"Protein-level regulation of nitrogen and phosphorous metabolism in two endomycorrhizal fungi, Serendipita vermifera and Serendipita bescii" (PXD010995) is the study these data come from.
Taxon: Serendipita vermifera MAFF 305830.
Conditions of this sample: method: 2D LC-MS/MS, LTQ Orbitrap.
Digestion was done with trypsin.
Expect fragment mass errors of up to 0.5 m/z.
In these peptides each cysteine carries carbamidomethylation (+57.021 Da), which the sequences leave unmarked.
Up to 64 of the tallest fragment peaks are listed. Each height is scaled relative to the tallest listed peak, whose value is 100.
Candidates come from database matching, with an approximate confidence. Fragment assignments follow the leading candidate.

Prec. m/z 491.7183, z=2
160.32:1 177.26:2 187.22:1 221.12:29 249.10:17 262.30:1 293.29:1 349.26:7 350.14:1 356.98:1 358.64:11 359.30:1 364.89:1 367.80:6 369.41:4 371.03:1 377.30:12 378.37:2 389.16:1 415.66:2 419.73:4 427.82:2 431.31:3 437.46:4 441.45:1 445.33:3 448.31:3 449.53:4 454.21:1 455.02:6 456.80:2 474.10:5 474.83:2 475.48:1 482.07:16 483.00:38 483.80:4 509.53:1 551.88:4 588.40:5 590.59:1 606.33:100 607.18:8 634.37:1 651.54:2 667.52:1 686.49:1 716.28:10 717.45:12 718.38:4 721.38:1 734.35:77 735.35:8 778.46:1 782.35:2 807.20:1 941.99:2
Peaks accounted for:
y5 606.33
y6 +Q 734.35
y6^2 367.80
b2 +TF 249.10
b3 +Q 377.30
b4 +P 474.10
y5-18 588.40
y6-18 716.28
y6-17 717.45
y6-18^2 358.64
a2 221.12
prec-18^2 483.00
b3 13C 378.37
y5 13C 607.18
y6-17 13C 718.38
y6 13C 735.35
Sequence: TFQPCSDK (99%)
PTMs: only the fixed ones; Calculated mass: 981.4226 Da; Mass error: -0.5 ppm; Matched intensity: 77%; Cleavages seen: 3 of 7; Measured neutral mass: 981.422 Da